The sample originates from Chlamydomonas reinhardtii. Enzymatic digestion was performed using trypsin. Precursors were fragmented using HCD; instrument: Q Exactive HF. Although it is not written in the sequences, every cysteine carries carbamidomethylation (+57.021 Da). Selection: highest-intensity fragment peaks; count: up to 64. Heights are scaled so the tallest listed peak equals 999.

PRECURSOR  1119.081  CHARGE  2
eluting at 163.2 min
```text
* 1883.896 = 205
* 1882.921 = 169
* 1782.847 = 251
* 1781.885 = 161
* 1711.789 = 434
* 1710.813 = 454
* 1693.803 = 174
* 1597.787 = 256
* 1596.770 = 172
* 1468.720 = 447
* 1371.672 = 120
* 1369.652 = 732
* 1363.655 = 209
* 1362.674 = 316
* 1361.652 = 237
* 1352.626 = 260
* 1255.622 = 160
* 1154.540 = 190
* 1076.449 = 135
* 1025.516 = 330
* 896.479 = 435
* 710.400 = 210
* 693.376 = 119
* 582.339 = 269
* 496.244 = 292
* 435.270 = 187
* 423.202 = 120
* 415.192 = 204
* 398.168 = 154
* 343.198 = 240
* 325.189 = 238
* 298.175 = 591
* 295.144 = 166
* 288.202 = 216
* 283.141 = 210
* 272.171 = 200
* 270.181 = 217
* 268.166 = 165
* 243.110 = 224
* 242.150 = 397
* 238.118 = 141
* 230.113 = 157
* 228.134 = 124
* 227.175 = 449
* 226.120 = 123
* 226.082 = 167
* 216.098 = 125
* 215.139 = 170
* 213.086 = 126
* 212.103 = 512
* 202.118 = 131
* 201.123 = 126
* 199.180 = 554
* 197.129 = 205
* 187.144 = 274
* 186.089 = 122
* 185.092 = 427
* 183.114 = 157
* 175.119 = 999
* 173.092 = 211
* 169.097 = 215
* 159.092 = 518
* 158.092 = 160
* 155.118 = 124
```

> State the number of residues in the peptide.
18 residues.

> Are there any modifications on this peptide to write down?
The answer is no.

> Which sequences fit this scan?
ILQTANQVNTEEWQFFLR (confidence 99%)

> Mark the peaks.
y1 at 175.119; y10 at 1369.652; a2 at 199.180; imm W at 159.092; int QT-H2O at 212.103; y13 at 1710.813; b2 at 227.175; y11 at 1468.720; y6 at 896.479; int LQ at 242.150; y7 at 1025.516; y4 at 582.339; y10-NH3 at 1352.626; int LQT at 343.198; int LQT-H2O at 325.189; int NQ at 243.110; y2 at 288.202; int TA at 173.092; y5 at 710.400; int QTAN at 415.192; y8 at 1154.540; y3 at 435.270; y13-NH3 at 1693.803; y12 at 1596.770; y15 at 1882.921; int FF at 295.144; y14 at 1781.885; y1-NH3 at 158.092; y9 at 1255.622; int QT at 230.113; int QT-CO at 202.118; int NT at 216.098; int QV at 228.134; int AN at 186.089; int QFF at 423.202; y5-NH3 at 693.376

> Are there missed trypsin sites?
There are none.